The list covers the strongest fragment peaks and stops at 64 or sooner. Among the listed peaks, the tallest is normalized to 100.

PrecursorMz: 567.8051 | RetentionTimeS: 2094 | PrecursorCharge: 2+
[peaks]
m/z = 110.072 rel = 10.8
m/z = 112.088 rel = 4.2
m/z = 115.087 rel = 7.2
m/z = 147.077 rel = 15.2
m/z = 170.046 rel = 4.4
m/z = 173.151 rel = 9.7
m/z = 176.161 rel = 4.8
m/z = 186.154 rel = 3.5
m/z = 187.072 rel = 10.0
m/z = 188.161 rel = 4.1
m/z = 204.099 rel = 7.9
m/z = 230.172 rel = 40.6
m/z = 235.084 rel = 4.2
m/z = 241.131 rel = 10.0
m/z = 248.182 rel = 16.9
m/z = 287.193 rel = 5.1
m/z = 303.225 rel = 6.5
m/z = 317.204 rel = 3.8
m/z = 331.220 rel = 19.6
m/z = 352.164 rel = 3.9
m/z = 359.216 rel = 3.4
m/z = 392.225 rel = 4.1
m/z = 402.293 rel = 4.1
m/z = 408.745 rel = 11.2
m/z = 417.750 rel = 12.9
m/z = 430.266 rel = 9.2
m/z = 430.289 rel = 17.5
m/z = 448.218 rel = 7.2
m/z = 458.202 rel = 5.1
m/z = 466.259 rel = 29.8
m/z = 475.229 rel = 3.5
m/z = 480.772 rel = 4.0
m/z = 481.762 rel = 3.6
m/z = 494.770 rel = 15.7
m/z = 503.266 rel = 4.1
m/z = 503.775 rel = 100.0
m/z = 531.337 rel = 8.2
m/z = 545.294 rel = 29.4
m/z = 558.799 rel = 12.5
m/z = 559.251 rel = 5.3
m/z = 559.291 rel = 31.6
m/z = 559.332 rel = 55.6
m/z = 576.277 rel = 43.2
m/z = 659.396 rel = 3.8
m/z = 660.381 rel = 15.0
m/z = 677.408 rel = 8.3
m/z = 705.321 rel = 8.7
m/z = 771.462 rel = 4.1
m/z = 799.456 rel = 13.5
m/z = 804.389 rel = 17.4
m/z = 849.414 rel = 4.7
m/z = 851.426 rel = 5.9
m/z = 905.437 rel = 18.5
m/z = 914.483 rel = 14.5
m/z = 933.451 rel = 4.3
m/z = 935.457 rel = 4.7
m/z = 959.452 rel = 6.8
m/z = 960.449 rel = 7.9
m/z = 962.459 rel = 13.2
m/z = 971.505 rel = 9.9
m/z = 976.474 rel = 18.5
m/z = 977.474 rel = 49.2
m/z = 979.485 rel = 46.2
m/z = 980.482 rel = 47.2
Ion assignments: {"112.088": "imm(R-17)", "147.077": "y1", "187.072": "y2-17", "204.099": "y2", "230.172": "cleaved tag", "303.225": "a1", "331.220": "b1", "402.293": "a2", "408.745": "b5^2", "430.289": "b2", "458.202": "y4-17", "466.259": "b6^2", "475.229": "y4", "494.770": "b7^2", "531.337": "a3", "558.799": "precursor-18^2", "559.251": "y5-17", "559.291": "precursor-17^2", "559.332": "b3", "576.277": "y5", "660.381": "b4", "705.321": "y6", "799.456": "b5-17", "804.389": "y7", "914.483": "b6-17", "971.505": "b7-17"}
Peptide matches:
1) [+229.1629]-TVETRDGQ: firm
Explained intensity: 46%
Organism: Homo sapiens
Cleavage: one end was not made by the enzyme
Residues the ladder does not order: none

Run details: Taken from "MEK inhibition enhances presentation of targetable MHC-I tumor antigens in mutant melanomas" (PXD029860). The sample comes from Homo sapiens. Conditions of this sample: strain: SK-MEL-28; material: melanoma cells. Proteins were proteolysed with trypsin. Peptides were fragmented with HCD and the spectra were recorded on Orbitrap Exploris 480.